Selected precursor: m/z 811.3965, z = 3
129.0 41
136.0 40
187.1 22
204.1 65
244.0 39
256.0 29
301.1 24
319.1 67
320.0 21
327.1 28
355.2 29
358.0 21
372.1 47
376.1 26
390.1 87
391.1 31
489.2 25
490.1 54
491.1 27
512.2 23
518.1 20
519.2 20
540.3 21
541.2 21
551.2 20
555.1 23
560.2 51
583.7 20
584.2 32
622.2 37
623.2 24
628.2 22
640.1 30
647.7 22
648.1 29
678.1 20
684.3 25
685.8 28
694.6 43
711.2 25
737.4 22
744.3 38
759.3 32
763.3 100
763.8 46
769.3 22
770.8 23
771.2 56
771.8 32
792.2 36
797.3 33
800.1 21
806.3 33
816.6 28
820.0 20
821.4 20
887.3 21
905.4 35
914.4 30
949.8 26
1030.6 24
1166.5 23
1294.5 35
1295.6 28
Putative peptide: AGENYEEVFVGAHDAVAIAVAN(deam)GK
Match probability: 0.99
Modifications: deamidation on N22
Chemical formula: C107H162N28O37
Share of listed intensity explained: 38%
Cleavages seen: 12 of 23
Fragment matches: y2 (204.1); y3 (319.1); y4 (390.1); y5 (489.2); y6 (560.2); y8 (744.3); y10 (914.4); y12 (1166.5); y12²⁺ (584.2); y14 (1294.5); y14²⁺ (648.1); y16²⁺ (771.2); y19²⁺ (949.8); b2 (129.0); y3-H2O (301.1); b5-NH3 (518.1); b4 or y4-H2O (372.1); imm(Y) (136.0); y4 M+1 (391.1); y14 M+1 (1295.6)

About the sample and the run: The specimen is from Trichodesmium erythraeum IMS101. Sample conditions: strain: IMS101. The digestion used trypsin. Mass spectrometer: Orbitrap Fusion. Fragments were measured at unit resolution, so match them within 0.5 m/z.